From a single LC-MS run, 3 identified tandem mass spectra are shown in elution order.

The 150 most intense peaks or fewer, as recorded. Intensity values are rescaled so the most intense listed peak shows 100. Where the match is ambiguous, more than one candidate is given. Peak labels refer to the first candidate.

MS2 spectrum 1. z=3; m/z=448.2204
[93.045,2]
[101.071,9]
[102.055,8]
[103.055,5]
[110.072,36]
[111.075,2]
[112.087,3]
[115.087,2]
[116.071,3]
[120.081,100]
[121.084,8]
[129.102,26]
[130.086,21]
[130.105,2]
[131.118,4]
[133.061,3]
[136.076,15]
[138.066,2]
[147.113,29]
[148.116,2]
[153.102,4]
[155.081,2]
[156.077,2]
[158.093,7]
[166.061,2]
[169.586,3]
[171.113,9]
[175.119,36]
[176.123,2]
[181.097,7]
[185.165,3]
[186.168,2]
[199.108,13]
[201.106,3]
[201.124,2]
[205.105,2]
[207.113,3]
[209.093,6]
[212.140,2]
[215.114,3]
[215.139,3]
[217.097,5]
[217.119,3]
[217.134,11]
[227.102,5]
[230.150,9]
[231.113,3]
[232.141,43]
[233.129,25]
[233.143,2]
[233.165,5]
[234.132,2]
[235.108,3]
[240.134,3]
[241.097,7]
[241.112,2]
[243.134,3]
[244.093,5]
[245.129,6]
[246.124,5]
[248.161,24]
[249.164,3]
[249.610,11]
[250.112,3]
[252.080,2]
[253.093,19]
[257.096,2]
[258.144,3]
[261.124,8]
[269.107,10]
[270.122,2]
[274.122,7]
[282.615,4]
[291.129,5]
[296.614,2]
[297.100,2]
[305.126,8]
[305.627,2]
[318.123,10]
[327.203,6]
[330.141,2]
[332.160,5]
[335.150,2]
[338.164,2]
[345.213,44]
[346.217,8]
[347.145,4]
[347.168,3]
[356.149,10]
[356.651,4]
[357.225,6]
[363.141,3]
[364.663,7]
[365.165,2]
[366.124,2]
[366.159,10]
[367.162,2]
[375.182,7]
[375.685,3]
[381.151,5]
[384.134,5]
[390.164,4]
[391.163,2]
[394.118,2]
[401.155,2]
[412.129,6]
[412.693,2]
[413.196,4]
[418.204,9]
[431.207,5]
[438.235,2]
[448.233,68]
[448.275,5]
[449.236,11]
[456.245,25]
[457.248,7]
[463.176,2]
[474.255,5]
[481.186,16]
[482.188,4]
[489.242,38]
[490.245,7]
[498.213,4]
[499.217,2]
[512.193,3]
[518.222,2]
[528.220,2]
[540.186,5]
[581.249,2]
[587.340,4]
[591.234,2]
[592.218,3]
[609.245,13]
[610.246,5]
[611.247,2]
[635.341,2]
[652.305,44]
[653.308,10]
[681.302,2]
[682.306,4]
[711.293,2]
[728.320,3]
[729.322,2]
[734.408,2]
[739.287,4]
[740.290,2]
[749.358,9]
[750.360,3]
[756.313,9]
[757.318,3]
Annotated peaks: 147.113 is y1, 248.161 is y2, 345.213 is y3, 474.255 is y4, 587.340 is y5, 734.408 is y6, 366.159 is b3, 481.186 is b4, 241.097 is b4++, 609.245 is b5, 305.126 is b5++, 756.313 is b6, 129.102 is y1-H2O, 130.086 is y1-NH3, 230.150 is y2-H2O, 116.071 is y2-NH3++, 327.203 is y3-H2O, 456.245 is y4-H2O, 463.176 is b4-H2O, 591.234 is b5-H2O, 592.218 is b5-NH3, 296.614 is b5-NH3++, 739.287 is b6-NH3, 201.106 is a2, 338.164 is a3, 581.249 is a5, 728.320 is a6, 171.113 is internal PT-CO, 181.097 is internal PT-H2O, 199.108 is internal PT, 209.093 is internal EP-H2O, 215.139 is internal IE-CO, 227.102 is internal EP, 241.112 is internal MH-CO, 243.134 is internal IE, 244.093 is internal DQ, 253.093 is internal HD, 269.107 is internal MH, 381.151 is internal HDQ, 384.134 is internal MHD, 391.163 is internal DQF, 512.193 is internal MHDQ, 528.220 is internal HDQF, 101.071 is imm Q, 102.055 is imm E, 110.072 is imm H, 120.081 is imm F, 111.075 is imm H iso1, 121.084 is imm F iso1, 130.105 is y1-H2O iso1, 148.116 is y1 iso1, 249.164 is y2 iso1, 305.627 is b5++ iso1, 346.217 is y3 iso1, 367.162 is b3 iso1, 457.248 is y4-H2O iso1, 482.188 is b4 iso1, 610.246 is b5 iso1, 611.247 is b5 iso2, 729.322 is a6 iso1, 740.290 is b6-NH3 iso1, 757.318 is b6 iso1
Proposed peptides:
#1 PMHDQFIEPTK [very strong]

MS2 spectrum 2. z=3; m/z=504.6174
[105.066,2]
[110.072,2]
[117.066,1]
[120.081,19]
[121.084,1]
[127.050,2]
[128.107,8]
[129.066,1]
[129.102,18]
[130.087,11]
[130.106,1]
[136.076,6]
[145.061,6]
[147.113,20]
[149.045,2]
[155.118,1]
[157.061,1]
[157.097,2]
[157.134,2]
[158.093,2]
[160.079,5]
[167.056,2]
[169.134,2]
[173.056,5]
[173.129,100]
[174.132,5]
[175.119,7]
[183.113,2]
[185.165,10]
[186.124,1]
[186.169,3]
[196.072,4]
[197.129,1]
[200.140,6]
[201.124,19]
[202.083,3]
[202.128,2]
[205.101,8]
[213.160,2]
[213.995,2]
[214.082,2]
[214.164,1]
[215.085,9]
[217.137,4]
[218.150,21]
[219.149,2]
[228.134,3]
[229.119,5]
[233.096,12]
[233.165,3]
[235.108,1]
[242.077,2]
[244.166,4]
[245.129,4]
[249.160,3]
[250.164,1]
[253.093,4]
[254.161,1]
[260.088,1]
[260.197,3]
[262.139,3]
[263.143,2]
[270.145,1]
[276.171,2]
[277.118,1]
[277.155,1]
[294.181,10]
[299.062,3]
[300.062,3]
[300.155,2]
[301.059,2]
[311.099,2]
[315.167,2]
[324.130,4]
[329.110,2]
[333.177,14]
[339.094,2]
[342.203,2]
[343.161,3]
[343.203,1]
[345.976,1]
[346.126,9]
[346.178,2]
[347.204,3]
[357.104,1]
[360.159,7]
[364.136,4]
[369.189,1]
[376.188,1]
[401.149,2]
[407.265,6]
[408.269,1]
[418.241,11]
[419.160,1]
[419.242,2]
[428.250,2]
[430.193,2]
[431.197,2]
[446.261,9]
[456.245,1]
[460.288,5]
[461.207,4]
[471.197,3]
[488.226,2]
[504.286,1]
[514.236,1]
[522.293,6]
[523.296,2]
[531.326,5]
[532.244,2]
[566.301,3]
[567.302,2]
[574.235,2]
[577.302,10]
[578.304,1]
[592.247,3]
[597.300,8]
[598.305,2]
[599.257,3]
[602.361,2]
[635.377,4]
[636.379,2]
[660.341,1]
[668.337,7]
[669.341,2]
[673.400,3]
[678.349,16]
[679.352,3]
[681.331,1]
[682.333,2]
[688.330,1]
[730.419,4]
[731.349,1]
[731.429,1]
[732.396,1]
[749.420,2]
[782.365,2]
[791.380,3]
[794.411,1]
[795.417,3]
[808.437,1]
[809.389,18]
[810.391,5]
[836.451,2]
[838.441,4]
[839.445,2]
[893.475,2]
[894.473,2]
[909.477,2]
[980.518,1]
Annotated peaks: 175.119 is y1, 418.241 is y4, 531.326 is y5, 602.361 is y6, 673.400 is y7, 730.419 is y8, 254.161 is b2, 369.189 is b3, 597.300 is b5, 668.337 is b6, 838.441 is b8, 909.477 is b9, 980.518 is b10, 158.093 is y1-NH3, 504.286 is precursor+++, 419.242 is y4 iso1, 598.305 is b5 iso1, 669.341 is b6 iso1, 731.429 is y8 iso1, 839.445 is b8 iso1
Proposed peptides:
#1 RPDLDAIGAAIGVSR selected as M+1 [strong]

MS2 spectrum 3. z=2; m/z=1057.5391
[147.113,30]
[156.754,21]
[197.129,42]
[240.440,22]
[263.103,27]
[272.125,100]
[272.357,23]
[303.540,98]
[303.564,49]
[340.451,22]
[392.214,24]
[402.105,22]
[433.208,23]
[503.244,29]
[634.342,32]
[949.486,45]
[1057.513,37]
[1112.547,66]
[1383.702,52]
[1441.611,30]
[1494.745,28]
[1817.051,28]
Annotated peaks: 147.113 is y1, 392.214 is y4, 634.342 is y6, 949.486 is y9, 1112.547 is y10, 1383.702 is y13, 272.125 is b3, 503.244 is y5-H2O, 1494.745 is y14-NH3, 263.103 is internal DF
Proposed peptides:
#1 GVDFLAQGTLYTDVIESGTK [strong]

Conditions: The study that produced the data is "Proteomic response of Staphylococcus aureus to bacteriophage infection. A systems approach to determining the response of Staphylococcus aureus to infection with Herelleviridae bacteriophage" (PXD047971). The origin of the sample is Staphylococcus aureus. The peptides come from proteins digested with trypsin. Mass spectrometer: Q Exactive HF.